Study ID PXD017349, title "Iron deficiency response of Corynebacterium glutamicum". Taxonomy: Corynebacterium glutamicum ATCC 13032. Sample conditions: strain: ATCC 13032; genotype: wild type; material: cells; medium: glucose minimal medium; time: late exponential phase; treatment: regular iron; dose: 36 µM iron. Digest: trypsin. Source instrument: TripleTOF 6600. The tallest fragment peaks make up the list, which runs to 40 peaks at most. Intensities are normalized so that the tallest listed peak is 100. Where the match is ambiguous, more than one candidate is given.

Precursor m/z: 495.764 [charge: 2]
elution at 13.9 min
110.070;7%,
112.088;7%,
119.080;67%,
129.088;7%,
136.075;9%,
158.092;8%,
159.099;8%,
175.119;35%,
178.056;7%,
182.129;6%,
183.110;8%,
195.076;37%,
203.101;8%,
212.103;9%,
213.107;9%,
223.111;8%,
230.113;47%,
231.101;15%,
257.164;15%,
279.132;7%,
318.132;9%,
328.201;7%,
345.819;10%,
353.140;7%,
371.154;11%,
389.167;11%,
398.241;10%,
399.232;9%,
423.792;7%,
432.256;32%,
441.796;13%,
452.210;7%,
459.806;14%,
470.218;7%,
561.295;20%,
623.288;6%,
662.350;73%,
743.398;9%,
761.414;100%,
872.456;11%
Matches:
1) TQVTESAVR (prob. 0.99)
Modifications: none
Elemental formula: C40H71N13O16
Monoisotopic mass: 989.5142 Da
Explained intensity: 53%
Backbone bonds with an ion: 5 of 8
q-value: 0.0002
Protein match: Iron-sulfur cluster carrier protein (Cgl1123, Q8NRC9)
Location: 3-11
Stretches of unproven order: T1-Q2, S6-V8
Ions assigned:
y1 175.119
y4 432.256
y5 561.295
y6 662.350
y7 761.414
b2 230.113
y1-NH3 158.092
y3-NH3 328.201
y7-H2O 743.398
b2-H2O 212.103
internal-TES 318.132
internal-TESA 389.167
imm(R-NH3) 112.088